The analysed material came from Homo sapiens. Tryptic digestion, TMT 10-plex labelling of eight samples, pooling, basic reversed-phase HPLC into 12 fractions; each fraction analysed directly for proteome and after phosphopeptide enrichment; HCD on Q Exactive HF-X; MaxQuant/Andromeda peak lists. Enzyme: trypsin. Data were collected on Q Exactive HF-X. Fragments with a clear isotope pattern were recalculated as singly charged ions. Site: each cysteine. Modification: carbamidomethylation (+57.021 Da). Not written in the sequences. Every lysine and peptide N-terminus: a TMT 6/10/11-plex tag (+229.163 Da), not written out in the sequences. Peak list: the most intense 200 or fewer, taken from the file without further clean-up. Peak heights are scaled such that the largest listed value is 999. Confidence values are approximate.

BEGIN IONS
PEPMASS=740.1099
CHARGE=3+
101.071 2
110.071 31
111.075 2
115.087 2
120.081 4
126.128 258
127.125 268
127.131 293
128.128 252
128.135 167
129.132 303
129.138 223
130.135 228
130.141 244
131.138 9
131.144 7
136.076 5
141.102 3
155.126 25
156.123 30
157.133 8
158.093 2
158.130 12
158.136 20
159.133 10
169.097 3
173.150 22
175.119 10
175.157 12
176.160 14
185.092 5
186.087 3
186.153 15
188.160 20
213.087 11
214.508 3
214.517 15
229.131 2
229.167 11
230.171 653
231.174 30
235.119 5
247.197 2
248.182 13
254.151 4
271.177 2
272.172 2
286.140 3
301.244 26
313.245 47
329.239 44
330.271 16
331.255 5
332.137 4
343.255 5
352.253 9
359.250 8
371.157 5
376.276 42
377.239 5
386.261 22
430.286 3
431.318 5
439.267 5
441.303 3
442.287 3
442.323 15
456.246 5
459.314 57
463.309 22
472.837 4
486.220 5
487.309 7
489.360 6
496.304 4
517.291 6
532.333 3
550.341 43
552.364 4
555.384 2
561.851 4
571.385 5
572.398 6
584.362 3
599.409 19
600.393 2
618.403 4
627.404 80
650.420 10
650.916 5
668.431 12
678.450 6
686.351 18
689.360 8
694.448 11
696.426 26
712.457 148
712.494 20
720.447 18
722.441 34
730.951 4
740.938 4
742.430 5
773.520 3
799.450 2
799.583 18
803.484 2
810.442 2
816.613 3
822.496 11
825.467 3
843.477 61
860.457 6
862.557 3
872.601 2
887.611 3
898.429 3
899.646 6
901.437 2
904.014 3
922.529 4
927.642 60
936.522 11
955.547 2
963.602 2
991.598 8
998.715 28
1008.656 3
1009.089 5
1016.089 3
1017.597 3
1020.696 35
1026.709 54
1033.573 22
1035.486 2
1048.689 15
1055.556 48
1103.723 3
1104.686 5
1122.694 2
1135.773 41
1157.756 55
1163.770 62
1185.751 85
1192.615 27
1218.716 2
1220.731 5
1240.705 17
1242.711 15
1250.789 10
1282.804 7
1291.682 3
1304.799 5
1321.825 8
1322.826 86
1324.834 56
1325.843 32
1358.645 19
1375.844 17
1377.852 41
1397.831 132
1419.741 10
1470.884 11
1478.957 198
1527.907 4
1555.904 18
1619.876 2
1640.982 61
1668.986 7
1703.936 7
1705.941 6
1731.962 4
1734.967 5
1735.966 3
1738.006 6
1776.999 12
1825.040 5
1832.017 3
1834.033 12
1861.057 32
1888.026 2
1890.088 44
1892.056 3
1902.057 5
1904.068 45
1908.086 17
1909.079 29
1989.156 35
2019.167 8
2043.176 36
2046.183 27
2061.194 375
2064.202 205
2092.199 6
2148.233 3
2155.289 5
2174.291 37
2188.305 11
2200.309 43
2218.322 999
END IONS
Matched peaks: [(101.071, "imm(Q)"), (110.071, "imm(H)"), (111.075, "imm(H) isotope"), (126.128, "tag reporter"), (127.125, "tag reporter"), (127.131, "tag reporter"), (128.128, "tag reporter"), (128.135, "tag reporter"), (129.132, "tag reporter"), (129.138, "tag reporter"), (130.135, "tag reporter"), (130.141, "tag reporter"), (131.138, "tag reporter"), (131.144, "tag reporter"), (230.171, "whole tag"), (231.174, "whole tag isotope"), (301.244, "a1"), (329.239, "b1"), (359.250, "y1-NH3"), (376.276, "y1"), (442.323, "b2"), (463.309, "y2"), (532.333, "y3-H2O"), (550.341, "y3"), (720.447, "y5"), (799.583, "b3"), (803.484, "y6-H2O"), (899.646, "a4"), (927.642, "b4"), (998.715, "a5"), (1026.709, "b5"), (1055.556, "y8"), (1135.773, "a6"), (1163.770, "b6"), (1192.615, "y9"), (1291.682, "y10"), (1397.831, "b8"), (1419.741, "y11"), (1527.907, "a10"), (1555.904, "b10"), (1640.982, "a11"), (1668.986, "b11"), (1738.006, "b12-H2O"), (1776.999, "y12"), (1825.040, "b13-H2O"), (1890.088, "y13"), (2218.322, "parent")]
Match: VLKQVHPDTGISSK and a sodium ion in place of a proton (+21.982 Da), position not fixed by the fragments (0.40) / another sequence or form (0.60)
Measured neutral mass: 2217.308 Da